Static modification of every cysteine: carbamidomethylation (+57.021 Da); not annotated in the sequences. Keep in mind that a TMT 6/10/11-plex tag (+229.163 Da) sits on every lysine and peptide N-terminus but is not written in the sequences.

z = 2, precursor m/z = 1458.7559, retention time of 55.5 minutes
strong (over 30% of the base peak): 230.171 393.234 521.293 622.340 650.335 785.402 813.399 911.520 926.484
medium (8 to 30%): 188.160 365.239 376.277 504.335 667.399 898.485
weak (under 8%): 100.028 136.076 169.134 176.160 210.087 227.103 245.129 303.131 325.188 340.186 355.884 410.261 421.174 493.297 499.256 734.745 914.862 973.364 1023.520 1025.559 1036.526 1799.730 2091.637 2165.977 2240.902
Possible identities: {"YQEYIPVQSGASPELNPFYQK": 0.90}
Modified residues: only the fixed ones
Elemental formula: C130[13C]8H204N28[15N]2O39
Error: -4.7 ppm
Intensity explained: 89%
Cleavages seen: 10 of 20
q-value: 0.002
Taxon: Mus musculus
Observed mass: 2915.497 Da
Residues the ladder does not order: P6-L15, P17-F18
Annotated peaks:
  136.076 imm Y
  227.103 internal-PE
  230.171 intact tag
  245.129 internal-PF
  303.131 internal-SGAS
  325.188 internal-PVQ
  340.186 internal-PEL
  365.239 a1
  376.277 y1
  393.234 b1
  421.174 internal-QEY
  493.297 a2
  504.335 y2
  521.293 b2
  622.340 a3
  650.335 b3
  667.399 y3
  785.402 a4
  813.399 b4
  898.485 a5
  911.520 y5
  926.484 b5
  1025.559 y6

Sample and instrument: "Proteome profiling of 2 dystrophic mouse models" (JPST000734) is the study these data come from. The sample was prepared from Mus musculus. Recorded for this sample: strain: C57BL/6 background; material: tibialis anterior muscle; health: mixed: healthy and Duchenne muscular dystrophy models; time: 16 weeks of age; multiplexed genotypes: wild type, mdx, mdx52 (3 mice each); fraction: IEF fraction 47. Digested with trypsin. MS/MS on Q Exactive, fragmentation by HCD.